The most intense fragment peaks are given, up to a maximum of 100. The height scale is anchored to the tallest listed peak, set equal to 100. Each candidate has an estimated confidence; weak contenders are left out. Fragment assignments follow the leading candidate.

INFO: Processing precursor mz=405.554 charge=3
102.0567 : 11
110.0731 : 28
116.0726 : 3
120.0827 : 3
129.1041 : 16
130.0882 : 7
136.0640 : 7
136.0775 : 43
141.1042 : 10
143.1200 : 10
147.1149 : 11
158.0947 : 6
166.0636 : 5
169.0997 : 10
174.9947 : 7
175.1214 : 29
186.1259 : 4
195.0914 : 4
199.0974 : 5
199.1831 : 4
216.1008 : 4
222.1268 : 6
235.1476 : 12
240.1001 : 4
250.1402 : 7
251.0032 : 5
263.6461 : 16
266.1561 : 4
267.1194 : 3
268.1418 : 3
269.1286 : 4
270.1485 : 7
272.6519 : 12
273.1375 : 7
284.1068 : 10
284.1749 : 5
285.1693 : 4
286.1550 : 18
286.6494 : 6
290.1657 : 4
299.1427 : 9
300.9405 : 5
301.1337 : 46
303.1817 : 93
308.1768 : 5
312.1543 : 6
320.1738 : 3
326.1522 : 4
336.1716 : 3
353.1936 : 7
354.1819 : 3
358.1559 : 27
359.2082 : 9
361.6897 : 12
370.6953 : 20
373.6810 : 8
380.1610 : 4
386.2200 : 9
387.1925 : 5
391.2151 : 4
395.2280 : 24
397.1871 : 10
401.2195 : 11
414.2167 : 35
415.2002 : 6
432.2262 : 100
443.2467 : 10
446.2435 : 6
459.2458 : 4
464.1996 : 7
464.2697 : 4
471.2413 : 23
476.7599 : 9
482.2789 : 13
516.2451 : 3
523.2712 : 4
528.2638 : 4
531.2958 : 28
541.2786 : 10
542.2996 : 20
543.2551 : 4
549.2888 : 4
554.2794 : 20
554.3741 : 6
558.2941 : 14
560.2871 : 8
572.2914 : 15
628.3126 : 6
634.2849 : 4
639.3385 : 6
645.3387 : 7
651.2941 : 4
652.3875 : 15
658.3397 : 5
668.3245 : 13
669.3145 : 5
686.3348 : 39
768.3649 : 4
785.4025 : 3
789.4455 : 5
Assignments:
- 147.11: y1 +K
- 284.17: y2 +H
- 482.28: y4 +PT
- 652.39: y6 +GL
- 789.45: y7 +H
- 395.23: y7^2+
- 476.76: y8^2+ +Y
- 558.29: y9^2+ +Y
- 129.10: y1-18
- 130.09: y1-17
- 464.27: y4-18
- 386.22: y7-18^2+
- 549.29: y9-18^2+
- 235.15: a2
- 110.07: imm H
- 136.08: imm Y
Top candidate: VYYHGLPTHK (confidence 99%)
Modifications: none | Matched intensity: 19% | Backbone bonds with an ion: 7 of 9 | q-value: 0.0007 | Protein's organism: Carnobacterium maltaromaticum | Measured neutral mass: 1213.640 Da
Probable co-eluting peptide: KVIVGGVNSPSR, 3+, precursor 404.91. Ions: y1 175.12, y3 359.21, y4 446.24, b6 554.37, y5 560.29

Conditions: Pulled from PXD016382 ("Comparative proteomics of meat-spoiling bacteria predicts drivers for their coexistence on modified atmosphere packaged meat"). Digestion was done with trypsin. Fragmentation by HCD; spectra measured on Q Exactive HF-X.